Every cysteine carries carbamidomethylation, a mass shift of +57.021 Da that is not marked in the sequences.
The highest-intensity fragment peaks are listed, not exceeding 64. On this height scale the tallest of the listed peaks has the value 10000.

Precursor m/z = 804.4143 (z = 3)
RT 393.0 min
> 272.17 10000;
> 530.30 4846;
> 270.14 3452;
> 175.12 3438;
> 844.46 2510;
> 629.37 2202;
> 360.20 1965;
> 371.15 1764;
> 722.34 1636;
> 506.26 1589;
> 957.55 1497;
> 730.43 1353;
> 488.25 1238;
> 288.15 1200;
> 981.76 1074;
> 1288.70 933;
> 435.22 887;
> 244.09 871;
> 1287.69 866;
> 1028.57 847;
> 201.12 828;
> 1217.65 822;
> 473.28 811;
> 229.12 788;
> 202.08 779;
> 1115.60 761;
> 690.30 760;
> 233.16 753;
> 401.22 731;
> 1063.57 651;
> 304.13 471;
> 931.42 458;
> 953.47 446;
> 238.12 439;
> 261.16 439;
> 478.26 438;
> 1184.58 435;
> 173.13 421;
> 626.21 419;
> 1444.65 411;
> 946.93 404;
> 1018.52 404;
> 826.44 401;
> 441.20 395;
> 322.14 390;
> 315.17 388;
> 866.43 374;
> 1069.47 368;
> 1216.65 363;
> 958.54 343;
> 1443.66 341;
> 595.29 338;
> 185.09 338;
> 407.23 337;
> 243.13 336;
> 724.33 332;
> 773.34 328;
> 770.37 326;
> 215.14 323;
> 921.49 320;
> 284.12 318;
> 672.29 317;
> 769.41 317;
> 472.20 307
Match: SSLFAPSADTFATSALNTVGIANR (99%)
PTMs: none | Elemental formula: C105H167N29O36 | Theoretical neutral mass: 2410.2129 Da | Bonds covered: 15 of 23 | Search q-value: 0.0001 | Protein: Steroid dehydrogenase (TRIADDRAFT_56757, B3RWI1) | Position in protein: 250-273 | Neutral mass: 2410.221 Da
Fragment assignments:
173.13  internal SL-CO
175.12  y1
185.09  internal PS
201.12  internal SL
233.16  internal LF-CO
261.16  internal LF
270.14  b3-H2O
288.15  b3
315.17  internal NTV
360.20  y3
371.15  internal PSAD
407.23  a4
435.22  b4
472.20  internal PSADT
473.28  y4
478.26  a5
488.25  b5-H2O
506.26  b5
530.30  y5
629.37  y6
730.43  y7
826.44  y8-H2O
844.46  y8
953.47  y19++
957.55  y9
1028.57  y10
1115.60  y11
1216.65  y12
1287.69  y13
1288.70  y13 13C

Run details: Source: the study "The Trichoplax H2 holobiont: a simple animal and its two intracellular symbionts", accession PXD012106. Origin (species): Trichoplax sp. H2. Sample conditions: material: whole animals. Digestion: trypsin. Peptides were fragmented with HCD and the spectra were recorded on Q Exactive.